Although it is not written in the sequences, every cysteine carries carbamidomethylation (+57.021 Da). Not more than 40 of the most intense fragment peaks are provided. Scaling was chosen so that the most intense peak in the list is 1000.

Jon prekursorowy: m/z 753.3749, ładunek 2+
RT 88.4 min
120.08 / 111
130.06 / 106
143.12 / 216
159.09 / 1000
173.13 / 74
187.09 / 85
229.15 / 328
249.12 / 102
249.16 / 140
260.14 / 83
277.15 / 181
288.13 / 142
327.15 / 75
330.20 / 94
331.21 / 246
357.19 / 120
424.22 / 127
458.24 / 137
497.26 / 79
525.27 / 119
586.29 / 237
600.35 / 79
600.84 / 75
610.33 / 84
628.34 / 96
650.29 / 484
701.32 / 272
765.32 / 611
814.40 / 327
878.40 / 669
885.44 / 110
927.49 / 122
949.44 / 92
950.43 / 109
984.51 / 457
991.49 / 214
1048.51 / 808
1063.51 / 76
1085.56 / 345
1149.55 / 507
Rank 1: GIWTGLLDGM[+15.9949]DGRV
Conf.: 0.99
Lower-ranked matches: none in contention
Precursor mass error: +0.6 ppm; Share of listed intensity explained: 79%; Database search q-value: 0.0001; Neutral mass: 1504.735 Da; Order not shown by the fragments: G1-W3, G9-D11, G12-V14
Matched peaks:
imm. W	159.09
y10	1048.51
y8	878.40
y7	765.32
y11	1149.55
y6	650.29
y10-CH4SO	984.51
y11-CH4SO	1085.56
y8-CH4SO	814.40
y7-CH4SO	701.32
y3	331.21
y6-CH4SO	586.29
a2	143.12
y9	991.49
internal WT	288.13
b4	458.24
y9-CH4SO	927.49
b3	357.19
b6	628.34
b6-H2O	610.33
internal WT-CO	260.14
b5-H2O	497.26
a6	600.35

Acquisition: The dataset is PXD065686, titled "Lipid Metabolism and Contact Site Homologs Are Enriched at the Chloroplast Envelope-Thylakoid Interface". Species: Lathyrus oleraceus. The study asks how lipids move from the chloroplast envelope to the thylakoid membrane, testing for direct membrane contacts. Pea chloroplast membranes were split into inner envelope and thylakoid fractions and then separated on continuous sucrose gradients. Serial gradient fractions were profiled by proteomics to find proteins enriched in an intermediate-density membrane population. Conditions of this sample: material: chloroplast membrane fraction; extract: sucrose gradient membrane fraction, in-gel tryptic digest. The protease used was trypsin. These spectra were measured on Orbitrap Eclipse.